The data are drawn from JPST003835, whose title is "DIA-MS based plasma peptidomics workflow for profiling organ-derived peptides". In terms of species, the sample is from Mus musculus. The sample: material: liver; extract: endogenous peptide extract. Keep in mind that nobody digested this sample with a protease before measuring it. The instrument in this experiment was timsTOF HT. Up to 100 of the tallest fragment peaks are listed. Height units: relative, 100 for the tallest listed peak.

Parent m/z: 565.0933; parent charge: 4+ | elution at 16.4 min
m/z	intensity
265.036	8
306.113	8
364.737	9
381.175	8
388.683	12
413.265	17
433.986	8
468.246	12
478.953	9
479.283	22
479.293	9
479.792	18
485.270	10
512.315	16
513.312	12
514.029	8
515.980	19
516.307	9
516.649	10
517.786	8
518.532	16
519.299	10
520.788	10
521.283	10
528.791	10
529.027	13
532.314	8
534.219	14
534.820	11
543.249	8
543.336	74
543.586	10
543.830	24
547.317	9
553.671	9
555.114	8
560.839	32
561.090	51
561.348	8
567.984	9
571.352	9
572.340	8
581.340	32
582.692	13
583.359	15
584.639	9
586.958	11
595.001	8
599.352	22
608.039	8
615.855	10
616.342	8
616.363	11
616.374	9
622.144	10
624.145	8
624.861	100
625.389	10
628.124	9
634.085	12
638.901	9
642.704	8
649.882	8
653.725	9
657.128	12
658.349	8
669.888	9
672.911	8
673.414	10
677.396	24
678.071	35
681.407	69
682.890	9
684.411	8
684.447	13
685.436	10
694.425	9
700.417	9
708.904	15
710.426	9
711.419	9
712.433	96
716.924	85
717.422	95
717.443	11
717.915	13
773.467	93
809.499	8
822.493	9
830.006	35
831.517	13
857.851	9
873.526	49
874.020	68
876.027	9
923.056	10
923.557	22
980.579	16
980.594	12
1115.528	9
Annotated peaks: 479.283 y8++, 543.336 y9++ +K, 624.861 y10++ +Y, 681.407 y11++ +L, 716.924 y12++ +A, 773.467 y13++ +L, 515.980 y13+++, 830.006 y14++ +L, 553.671 y14+++, 873.526 y15++ +S, 582.692 y15+++, 923.056 y16++ +V, 653.725 y17+++ +N, 677.396 y18+++ +A, 710.426 y19+++ +V, 512.315 b5, 599.352 b6 +S, 712.433 b7 +L, 413.265 b8++ +L, 534.820 y9-NH3++, 615.855 y10-H2O++, 616.342 y10-NH3++, 581.340 b6-H2O, 694.425 b7-H2O, 560.839 parent-NH3++++, 561.090 parent-NH3++++ iso1, 717.422 y12++ iso1
Possible peptides:
- KVANVSLLALYKGKKERPRS: 99%
Mods: none
Elemental formula: C101H177N31O27
Theoretical neutral mass: 2256.3430 Da
Precursor mass error: +0.5 ppm
Bond coverage: 12 of 19
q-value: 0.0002
Source protein: Small ribosomal subunit protein uS12 (Rps23, P62267)
Position in protein: 124-143
Organism: Mus musculus
Order not fixed by the main ion series: G13-S20